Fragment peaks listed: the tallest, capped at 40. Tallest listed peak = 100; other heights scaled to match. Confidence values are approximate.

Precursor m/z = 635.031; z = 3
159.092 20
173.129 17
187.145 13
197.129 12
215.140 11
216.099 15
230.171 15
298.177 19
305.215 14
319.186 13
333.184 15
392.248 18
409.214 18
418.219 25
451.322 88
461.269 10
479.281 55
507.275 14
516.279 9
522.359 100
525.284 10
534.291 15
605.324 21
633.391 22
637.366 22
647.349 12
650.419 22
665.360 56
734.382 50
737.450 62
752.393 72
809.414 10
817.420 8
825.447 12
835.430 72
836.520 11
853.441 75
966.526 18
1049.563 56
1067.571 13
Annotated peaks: 451.322: y1; 522.359: y2; 650.419: y3; 737.450: y4; 836.520: y5; 392.248: b1; 479.281: b2; 665.360: b3; 752.393: b4; 853.441: b5; 966.526: b6; 1067.571: b7; 633.391: y3-NH3; 461.269: b2-H2O; 647.349: b3-H2O; 734.382: b4-H2O; 835.430: b5-H2O; 1049.563: b7-H2O; 637.366: a3; 825.447: a5; 187.145: internal TL-CO; 197.129: internal TL-H2O; 215.140: internal TL; 216.099: internal SQ; 159.092: Imm-W; 305.215: tag ion
Ranking:
1. [TMTpro]-SSWSTLTVSQAK[TMTpro] | 99%
Calculated monoisotopic mass: 1902.0708 Da | Explained intensity: 82% | Backbone bonds with an ion: 11 of 11 | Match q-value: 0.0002 | From protein: Disks large-associated protein 2 (Dlgap2, Q8BJ42) | Residues: 372-383 | Measured neutral mass: 1902.071 Da | Order not fixed by the main ion series: none

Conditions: The sample was obtained from Mus musculus. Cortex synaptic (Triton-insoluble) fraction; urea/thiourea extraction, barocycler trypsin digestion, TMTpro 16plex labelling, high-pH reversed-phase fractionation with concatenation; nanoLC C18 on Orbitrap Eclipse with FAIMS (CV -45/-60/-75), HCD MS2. Sample details: strain: Ts65Dn x B6C3F1 offspring; material: cerebral cortex synaptic fraction; extract: Triton-insoluble synaptic fraction. The sample was digested using trypsin.